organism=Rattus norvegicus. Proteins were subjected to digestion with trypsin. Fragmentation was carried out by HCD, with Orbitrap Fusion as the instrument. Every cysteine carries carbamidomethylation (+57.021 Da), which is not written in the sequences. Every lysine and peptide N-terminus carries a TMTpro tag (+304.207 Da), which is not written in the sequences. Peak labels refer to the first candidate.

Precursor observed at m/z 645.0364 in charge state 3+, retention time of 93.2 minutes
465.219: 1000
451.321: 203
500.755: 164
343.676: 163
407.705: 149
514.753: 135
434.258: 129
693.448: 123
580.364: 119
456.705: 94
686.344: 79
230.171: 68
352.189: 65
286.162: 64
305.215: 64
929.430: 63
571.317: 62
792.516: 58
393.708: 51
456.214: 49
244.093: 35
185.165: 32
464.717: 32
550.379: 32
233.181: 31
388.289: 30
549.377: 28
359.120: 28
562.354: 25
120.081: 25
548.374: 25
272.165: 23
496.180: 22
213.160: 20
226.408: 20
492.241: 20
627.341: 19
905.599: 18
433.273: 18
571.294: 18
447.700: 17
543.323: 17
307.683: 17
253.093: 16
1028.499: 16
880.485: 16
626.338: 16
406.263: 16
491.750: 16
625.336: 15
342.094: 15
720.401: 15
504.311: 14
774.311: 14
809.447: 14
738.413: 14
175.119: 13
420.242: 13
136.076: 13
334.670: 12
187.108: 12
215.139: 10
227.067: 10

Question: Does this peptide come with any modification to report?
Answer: Negative.

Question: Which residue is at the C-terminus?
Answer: Lysine, written K.

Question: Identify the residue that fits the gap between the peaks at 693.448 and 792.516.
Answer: Observed difference: 99.068. Matching residue: valine (V). Residue mass: 99.068.

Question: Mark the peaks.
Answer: y1 +K 451.321, y2 +E 580.364, y3 +L 693.448, y4 +V 792.516, y5 +L 905.599, b1 +E 434.258, b2 +H 571.317, b2²⁺ 286.162, b3 +D 686.344, b3²⁺ 343.676, b4²⁺ +Q 407.705, b5 +D 929.430, b5²⁺ 465.219, b6 +V 1028.499, b6²⁺ 514.753, b7²⁺ +L 571.294, y2-H2O 562.354, b3-H2O²⁺ 334.670, b5-H2O²⁺ 456.214, b5-NH3²⁺ 456.705, a1 406.263, a2 543.323, int VL-CO 185.165, int VL 213.160, int DQ 244.093, int HD 253.093, int DQD 359.120, int HDQD 496.180, whole tag 305.215

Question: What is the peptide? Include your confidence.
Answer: EHDQDVLVLEK (confidence 99%)